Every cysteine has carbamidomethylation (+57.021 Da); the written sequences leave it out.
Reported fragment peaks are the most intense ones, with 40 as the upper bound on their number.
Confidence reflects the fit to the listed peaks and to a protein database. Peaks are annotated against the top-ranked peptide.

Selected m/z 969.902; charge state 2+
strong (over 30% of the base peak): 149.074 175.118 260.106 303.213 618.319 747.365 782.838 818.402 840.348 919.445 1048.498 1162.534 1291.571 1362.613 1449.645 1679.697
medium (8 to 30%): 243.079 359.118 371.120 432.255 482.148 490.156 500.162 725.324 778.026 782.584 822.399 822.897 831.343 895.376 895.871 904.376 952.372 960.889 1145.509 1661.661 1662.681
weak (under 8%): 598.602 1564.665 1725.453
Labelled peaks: y1 at 175.118; y2 at 303.213; y3 at 432.255; y5 at 618.319; y6 at 747.365; y7 at 818.402; y8 at 919.445; y9 at 1048.498; y10 at 1162.534; y11 at 1291.571; y12 at 1362.613; y13 at 1449.645; y13 2+ at 725.324; y14 at 1564.665; y14 2+ at 782.838; y15 at 1679.697; y15 2+ at 840.348; y16 2+ at 904.376; b2 at 260.106; b4 at 490.156; y10-NH3 at 1145.509; y15-NH3 at 1662.681; y15-H2O 2+ at 831.343; y16-H2O 2+ at 895.376; y16-NH3 2+ at 895.871; b2-NH3 at 243.079; precursor-H2O 2+ at 960.889; internal-QN[+0.9840]D at 359.118
Proposed peptides:
1. MQN[+0.9840]DSAENETAEGEEKR (0.99)
Formula: C74H119N23O36S | Calculated monoisotopic mass: 1937.7909 Da | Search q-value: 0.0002 | Observed mass: 1937.789 Da | Order taken from the database: G13-E14

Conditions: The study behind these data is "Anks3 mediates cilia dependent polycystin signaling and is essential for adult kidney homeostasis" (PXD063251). The material is from Mus musculus. Experimental condition: strain: Pkd1 flox/flox; Pax8rtTA; TetOCre; material: primary kidney cell culture; extract: anti-Anks3 immunoprecipitate, 75 kDa gel band. Protease: trypsin. Mass spectrometer: Q Exactive Plus.